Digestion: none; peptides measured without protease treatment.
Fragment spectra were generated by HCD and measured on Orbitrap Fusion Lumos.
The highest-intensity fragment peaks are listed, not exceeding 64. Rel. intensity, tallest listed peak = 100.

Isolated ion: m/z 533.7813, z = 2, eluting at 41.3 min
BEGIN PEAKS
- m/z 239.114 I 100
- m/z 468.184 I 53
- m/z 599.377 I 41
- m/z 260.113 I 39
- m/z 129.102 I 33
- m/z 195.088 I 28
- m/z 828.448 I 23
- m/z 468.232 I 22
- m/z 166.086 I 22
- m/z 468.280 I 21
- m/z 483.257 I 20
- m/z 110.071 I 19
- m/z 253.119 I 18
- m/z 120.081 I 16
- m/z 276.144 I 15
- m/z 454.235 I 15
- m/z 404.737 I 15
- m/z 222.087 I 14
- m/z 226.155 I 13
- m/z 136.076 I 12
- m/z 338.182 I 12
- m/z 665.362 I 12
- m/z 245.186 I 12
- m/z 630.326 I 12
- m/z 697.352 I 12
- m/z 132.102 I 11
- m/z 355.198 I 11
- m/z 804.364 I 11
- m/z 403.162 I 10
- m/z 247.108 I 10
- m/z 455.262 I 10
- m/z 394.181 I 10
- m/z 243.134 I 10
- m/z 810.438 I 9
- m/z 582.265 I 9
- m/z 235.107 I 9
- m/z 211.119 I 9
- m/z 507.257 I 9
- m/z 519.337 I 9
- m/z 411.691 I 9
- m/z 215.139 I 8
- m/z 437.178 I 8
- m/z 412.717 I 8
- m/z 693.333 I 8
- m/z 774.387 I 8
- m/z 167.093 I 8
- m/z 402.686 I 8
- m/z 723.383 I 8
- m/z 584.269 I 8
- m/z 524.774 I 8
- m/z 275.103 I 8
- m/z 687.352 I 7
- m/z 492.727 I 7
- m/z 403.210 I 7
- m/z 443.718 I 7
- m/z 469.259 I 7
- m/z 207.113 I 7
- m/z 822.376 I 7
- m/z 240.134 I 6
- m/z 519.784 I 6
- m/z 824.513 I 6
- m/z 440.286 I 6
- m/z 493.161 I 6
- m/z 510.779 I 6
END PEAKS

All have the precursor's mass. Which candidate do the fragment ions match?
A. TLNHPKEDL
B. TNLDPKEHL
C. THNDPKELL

(C)

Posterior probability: 0.99
Fragment ions: 110.071: H immonium, 132.102: y1, 211.119: a2, 215.139: internal-EL-CO, 226.155: internal-PK, 239.114: b2, 243.134: internal-EL, 245.186: y2, 355.198: internal-PKE, 402.686: b7-H2O 2+, 411.691: b7 2+, 468.184: b4, 468.232: b8 2+, 468.280: internal-PKEL, 483.257: y8 2+, 524.774: p-H2O 2+, 599.377: y5, 693.333: b6, 804.364: b7-H2O, 810.438: y7-H2O, 822.376: b7, 828.448: y7